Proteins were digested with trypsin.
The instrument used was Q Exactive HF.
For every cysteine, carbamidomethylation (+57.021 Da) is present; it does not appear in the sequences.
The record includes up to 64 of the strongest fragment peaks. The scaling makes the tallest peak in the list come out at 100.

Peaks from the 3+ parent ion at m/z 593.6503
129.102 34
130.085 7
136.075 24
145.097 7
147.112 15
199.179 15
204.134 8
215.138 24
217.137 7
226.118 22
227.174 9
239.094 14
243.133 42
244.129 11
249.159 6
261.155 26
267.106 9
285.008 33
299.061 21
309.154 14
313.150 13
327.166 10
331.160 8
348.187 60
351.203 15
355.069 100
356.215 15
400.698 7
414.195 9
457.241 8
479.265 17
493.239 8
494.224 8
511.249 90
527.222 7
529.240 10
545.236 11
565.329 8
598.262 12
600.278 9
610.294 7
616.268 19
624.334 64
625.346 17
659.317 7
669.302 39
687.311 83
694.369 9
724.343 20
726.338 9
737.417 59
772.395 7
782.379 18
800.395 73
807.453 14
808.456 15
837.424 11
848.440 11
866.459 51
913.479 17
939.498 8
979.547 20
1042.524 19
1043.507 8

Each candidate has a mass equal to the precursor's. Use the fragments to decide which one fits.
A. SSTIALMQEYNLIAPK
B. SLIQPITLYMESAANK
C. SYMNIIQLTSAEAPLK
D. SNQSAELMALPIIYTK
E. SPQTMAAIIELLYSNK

E; SPQTMAAIIELLYSNK.

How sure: 99%
Peak labels: 511.25 (y4+) | 687.31 (b7+) | 800.40 (b8+) | 624.33 (y5+) | 348.19 (y3+) | 737.42 (y6+) | 866.46 (y7+) | 243.13 (int. IE) | 669.30 (b7-H2O+) | 129.10 (y1-H2O+) | 261.16 (y2+) | 136.08 (imm. Y) | 215.14 (int. IE-CO) | 226.12 (int. PQ) | 979.55 (y8+) | 616.27 (b6+) | 1042.52 (b10+) | 782.38 (b8-H2O+) | 913.48 (b9+) | 199.18 (int. II-CO) | 356.22 (int. IIE) | 147.11 (y1+) | 309.15 (int. PQT-H2O) | 313.15 (b3+) | 598.26 (b6-H2O+) | 545.24 (b5+) | 244.13 (y2-NH3+) | 327.17 (int. PQT) | 529.24 (int. PQTMA) | 600.28 (int. PQTMAA) | 227.17 (int. II) | 414.20 (b4+) | 493.24 (y4-H2O+) | 331.16 (y3-NH3+) | 494.22 (y4-NH3+) | 772.40 (a8+) | 527.22 (b5-H2O+) | 659.32 (a7+) | 130.09 (y1-NH3+)